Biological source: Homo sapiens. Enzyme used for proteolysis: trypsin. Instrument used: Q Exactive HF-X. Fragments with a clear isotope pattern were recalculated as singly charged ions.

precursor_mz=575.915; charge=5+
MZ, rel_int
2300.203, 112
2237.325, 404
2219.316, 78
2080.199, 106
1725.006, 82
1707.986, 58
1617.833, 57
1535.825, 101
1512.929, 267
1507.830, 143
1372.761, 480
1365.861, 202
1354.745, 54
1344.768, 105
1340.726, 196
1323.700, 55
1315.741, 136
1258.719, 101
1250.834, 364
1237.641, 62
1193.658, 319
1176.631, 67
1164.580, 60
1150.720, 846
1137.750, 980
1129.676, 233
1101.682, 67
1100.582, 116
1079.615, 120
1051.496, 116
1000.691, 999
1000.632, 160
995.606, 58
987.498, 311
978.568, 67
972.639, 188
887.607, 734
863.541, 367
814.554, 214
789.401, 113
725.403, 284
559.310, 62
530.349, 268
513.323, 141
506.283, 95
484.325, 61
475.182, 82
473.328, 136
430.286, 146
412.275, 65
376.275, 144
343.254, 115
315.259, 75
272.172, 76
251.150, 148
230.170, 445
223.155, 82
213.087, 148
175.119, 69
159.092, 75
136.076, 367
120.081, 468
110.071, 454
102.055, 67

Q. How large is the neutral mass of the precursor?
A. 2874.539 Da, found by subtracting 1.00728 from the m/z and multiplying the difference by 5.

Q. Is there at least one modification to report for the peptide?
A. Yes. On the peptide: a TMT 6/10/11-plex tag on the N-terminus, a TMT 6/10/11-plex tag on K2 and a TMT 6/10/11-plex tag on K14.

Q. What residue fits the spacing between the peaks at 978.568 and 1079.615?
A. A residue mass of 101.048, that of threonine (T), matches the observed gap of 101.047.

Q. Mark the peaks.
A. 175.119 y1 +R, 272.172 y2 +P, 506.283 y4 +PH, 863.541 y5 +K(+229.16), 978.568 y6 +D, 1079.615 y7 +T, 1193.658 y8 +N, 1340.726 y9 +F, 1617.833 y12 +GGY, 343.254 b1 +(+229.16)-L, 814.554 b3 +K(+229.16)N, 1000.632 b4 +W, 1129.676 b5 +E, 1258.719 b6 +E, 1315.741 b7 +G, 1372.761 b8 +G, 1535.825 b9 +Y, 1176.631 y8-NH3, 1323.700 y9-NH3, 1354.745 b8-H2O, 315.259 a1, 972.639 a4, 1101.682 a5, 1344.768 a8, 1507.830 a9, 102.055 immonium E, 110.071 immonium H, 120.081 immonium F, 136.076 immonium Y, 159.092 immonium W, 230.170 intact tag

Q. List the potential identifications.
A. (+229.16)-LK(+229.16)NWEEGGYFNTDK(+229.16)PHPR (99%)